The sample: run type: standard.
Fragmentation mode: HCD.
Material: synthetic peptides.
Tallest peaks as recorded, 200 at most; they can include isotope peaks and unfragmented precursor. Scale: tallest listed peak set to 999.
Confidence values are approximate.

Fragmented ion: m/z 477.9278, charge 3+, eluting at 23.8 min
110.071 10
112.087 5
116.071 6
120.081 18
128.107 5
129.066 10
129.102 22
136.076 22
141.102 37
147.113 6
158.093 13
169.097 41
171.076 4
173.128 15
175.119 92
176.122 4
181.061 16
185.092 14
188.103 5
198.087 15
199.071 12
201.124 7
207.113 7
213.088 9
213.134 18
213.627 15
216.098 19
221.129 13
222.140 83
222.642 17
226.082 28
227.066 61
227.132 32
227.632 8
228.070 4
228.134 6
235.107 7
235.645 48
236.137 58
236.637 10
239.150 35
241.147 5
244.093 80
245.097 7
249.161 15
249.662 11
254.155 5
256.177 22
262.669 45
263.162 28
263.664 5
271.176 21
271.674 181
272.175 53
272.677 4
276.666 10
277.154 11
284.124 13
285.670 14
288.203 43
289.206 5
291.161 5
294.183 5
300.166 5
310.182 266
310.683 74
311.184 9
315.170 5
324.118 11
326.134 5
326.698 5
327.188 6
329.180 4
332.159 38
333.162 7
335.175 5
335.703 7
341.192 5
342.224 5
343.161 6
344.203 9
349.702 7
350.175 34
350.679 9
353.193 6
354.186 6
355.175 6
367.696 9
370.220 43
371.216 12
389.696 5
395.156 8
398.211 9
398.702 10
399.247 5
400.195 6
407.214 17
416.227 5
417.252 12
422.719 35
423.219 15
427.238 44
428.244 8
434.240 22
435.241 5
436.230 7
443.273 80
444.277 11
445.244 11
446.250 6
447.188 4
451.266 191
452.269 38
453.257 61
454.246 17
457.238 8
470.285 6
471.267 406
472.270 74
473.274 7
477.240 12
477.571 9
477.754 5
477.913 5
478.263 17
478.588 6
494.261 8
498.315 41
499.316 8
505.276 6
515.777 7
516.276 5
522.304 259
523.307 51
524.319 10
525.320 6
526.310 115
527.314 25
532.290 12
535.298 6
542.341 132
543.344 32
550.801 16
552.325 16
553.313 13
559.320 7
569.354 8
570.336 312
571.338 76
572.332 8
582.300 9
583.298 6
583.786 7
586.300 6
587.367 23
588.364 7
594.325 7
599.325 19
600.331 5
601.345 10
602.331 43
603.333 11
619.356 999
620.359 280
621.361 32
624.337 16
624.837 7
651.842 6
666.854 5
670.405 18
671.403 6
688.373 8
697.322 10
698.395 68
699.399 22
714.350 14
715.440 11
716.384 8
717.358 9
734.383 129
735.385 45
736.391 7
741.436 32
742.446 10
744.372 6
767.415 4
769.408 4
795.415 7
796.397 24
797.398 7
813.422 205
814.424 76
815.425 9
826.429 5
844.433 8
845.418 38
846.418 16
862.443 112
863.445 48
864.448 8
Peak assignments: 175.119 = y1 +R | 288.203 = y2 +L | 451.266 = y3 +Y | 522.304 = y4 +A | 619.356 = y5 +P | 310.182 = y5++ | 734.383 = y6 +D | 367.696 = y6++ | 862.443 = y7 +Q | 666.854 = y11++ | 256.177 = b2 +VR | 370.220 = b3 +N | 471.267 = b4 +T | 236.137 = b4++ | 570.336 = b5 +V | 285.670 = b5++ | 698.395 = b6 +Q | 349.702 = b6++ | 813.422 = b7 +D | 407.214 = b7++ | 158.093 = y1-NH3 | 271.176 = y2-NH3 | 434.240 = y3-NH3 | 505.276 = y4-NH3 | 602.331 = y5-NH3 | 717.358 = y6-NH3 | 844.433 = y7-H2O | 845.418 = y7-NH3 | 422.719 = y7-H2O++ | 239.150 = b2-NH3 | 120.081 = b2-NH3++ | 353.193 = b3-NH3 | 453.257 = b4-H2O | 227.132 = b4-H2O++ | 552.325 = b5-H2O | 553.313 = b5-NH3 | 276.666 = b5-H2O++ | 341.192 = b6-NH3++ | 795.415 = b7-H2O | 796.397 = b7-NH3 | 398.211 = b7-H2O++ | 398.702 = b7-NH3++ | 342.224 = a3 | 443.273 = a4 | 542.341 = a5 | 716.384 = parent++ | 141.102 = internal PA-CO | 169.097 = internal PA | 173.128 = internal TV-CO | 185.092 = internal DP-CO | 188.103 = internal NT-CO | 198.087 = internal NT-H2O | 201.124 = internal TV | 207.113 = internal AY-CO | 213.088 = internal DP | 216.098 = internal NT | 228.134 = internal VQ | 235.107 = internal AY | 244.093 = internal QD | 249.161 = internal YL-CO | 277.154 = internal YL | 284.124 = internal DPA | 329.180 = internal TVQ | 332.159 = internal PAY | 343.161 = internal VQD | 445.244 = internal PAYL | 447.188 = internal DPAY | 112.087 = R-NH3 immonium | 136.076 = Y immonium | 176.122 = y1 13C | 227.632 = b4-H2O++ 13C | 236.637 = b4++ 13C | 245.097 = internal QD 13C | 289.206 = y2 13C | 310.683 = y5++ 13C | 311.184 = y5++ 13C2 | 333.162 = internal PAY 13C | 423.219 = y7-H2O++ 13C | 435.241 = y3-NH3 13C | 444.277 = a4 13C | 446.250 = internal PAYL 13C | 452.269 = y3 13C | 472.270 = b4 13C | 473.274 = b4 13C2 | 523.307 = y4 13C | 543.344 = a5 13C | 571.338 = b5 13C | 603.333 = y5-NH3 13C | 620.359 = y5 13C | 621.361 = y5 13C2 | 699.399 = b6 13C | 735.385 = y6 13C | 736.391 = y6 13C2 | 797.398 = b7-NH3 13C | 814.424 = b7 13C | 815.425 = b7 13C2 | 846.418 = y7-NH3 13C | 863.445 = y7 13C | 864.448 = y7 13C2
Interpretation: VRNTVQDPAYLR
Conf.: very strong, 99%
Other contenders: nothing close
PTMs: none; Elemental formula: C62H102N20O19; Calculated mass: 1430.7630 Da; Mass error: -1.0 ppm; Residues whose order the peaks leave open: none